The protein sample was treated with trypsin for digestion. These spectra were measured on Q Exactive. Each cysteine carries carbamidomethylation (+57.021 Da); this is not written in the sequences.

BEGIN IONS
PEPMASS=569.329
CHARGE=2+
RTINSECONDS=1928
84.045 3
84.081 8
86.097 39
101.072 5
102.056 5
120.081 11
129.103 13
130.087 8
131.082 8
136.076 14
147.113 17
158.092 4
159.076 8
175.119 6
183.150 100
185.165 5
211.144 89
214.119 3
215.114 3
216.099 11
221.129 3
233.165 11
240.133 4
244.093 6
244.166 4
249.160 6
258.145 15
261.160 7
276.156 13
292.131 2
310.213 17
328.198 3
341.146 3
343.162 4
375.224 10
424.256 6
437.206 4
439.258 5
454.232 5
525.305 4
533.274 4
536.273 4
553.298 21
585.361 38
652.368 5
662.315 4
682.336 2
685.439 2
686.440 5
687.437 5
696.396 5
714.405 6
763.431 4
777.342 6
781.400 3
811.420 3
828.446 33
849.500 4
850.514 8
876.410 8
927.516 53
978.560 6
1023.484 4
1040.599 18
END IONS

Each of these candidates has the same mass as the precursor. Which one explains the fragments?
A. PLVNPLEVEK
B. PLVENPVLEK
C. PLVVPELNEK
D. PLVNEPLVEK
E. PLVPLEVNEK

Answer: D

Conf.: 0.99
Fragment annotation: 147.113 (y1 +K); 276.156 (y2 +E); 375.224 (y3 +V); 585.361 (y5 +PL); 714.405 (y6 +E); 828.446 (y7 +N); 927.516 (y8 +V); 1040.599 (y9 +L); 211.144 (b2 +PL); 310.213 (b3 +V); 424.256 (b4 +N); 553.298 (b5 +E); 763.431 (b7 +PL); 129.103 (y1-H2O); 130.087 (y1-NH3); 258.145 (y2-H2O); 696.396 (y6-H2O); 811.420 (y7-NH3); 536.273 (b5-NH3); 183.150 (a2); 525.305 (a5); 214.119 (int. VN); 216.099 (int. NE-CO); 244.093 (int. NE); 341.146 (int. NEP); 343.162 (int. VNE); 439.258 (int. EPLV); 454.232 (int. NEPL); 84.045 (imm. E-H2O); 84.081 (imm. K-NH3); 86.097 (imm. L/I); 102.056 (imm. E)
Looks chimeric with: IFVDEGPTMK, 2+, precursor 568.79. Ions: 261.160 (b2); 533.274 (y5); 662.315 (y6); 777.342 (y7); 876.410 (y8); 1023.484 (y9)